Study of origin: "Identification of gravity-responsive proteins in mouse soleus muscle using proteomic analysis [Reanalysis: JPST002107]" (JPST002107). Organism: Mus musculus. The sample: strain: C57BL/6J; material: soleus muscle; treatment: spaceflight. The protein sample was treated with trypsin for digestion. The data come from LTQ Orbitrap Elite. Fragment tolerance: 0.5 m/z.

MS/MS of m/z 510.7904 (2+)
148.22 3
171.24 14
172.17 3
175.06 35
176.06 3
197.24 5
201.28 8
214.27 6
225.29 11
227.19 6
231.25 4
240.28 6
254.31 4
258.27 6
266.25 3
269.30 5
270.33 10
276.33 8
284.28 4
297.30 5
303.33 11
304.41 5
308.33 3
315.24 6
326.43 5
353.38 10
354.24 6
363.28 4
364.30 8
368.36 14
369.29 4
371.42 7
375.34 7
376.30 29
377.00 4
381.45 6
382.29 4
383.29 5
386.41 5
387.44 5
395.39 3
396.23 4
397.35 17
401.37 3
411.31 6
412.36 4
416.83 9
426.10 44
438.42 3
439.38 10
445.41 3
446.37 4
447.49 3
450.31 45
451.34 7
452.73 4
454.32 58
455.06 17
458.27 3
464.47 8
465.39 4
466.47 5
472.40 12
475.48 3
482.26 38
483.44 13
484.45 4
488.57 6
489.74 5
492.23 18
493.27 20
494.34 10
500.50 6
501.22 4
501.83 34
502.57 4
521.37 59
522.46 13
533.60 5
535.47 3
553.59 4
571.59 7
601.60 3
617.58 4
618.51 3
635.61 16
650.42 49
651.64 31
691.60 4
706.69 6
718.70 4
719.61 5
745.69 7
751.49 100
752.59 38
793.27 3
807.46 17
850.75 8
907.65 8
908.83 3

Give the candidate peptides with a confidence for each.
LGVTEAFKR (confidence 90%)

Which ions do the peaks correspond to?
y1 at 175.06 | y2 at 303.33 | y3 at 450.31 | y4 at 521.37 | y5 at 650.42 | y6 at 751.49 | y6²⁺ at 376.30 | y7²⁺ at 426.10 | y8 at 907.65 | y8²⁺ at 454.32 | b2 at 171.24 | b3 at 270.33 | y7-H2O²⁺ at 416.83 | b5-H2O at 482.26 | p-H2O²⁺ at 501.83 | y3 isotope at 451.34 | b5-H2O isotope at 483.44 | y4 isotope at 522.46 | y6 isotope at 752.59 | y8 isotope at 908.83

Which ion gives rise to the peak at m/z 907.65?
m/z 907.65 = y8; the last 8 residues (GVTEAFKR), charge 1+.

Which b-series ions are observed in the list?
b2 and b3.

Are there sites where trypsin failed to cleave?
Yes, 1; the enzyme did not cut after K8.

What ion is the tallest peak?
The ion y6 gives the peak at m/z 751.49; it corresponds to the last 6 residues (TEAFKR), charge 1+.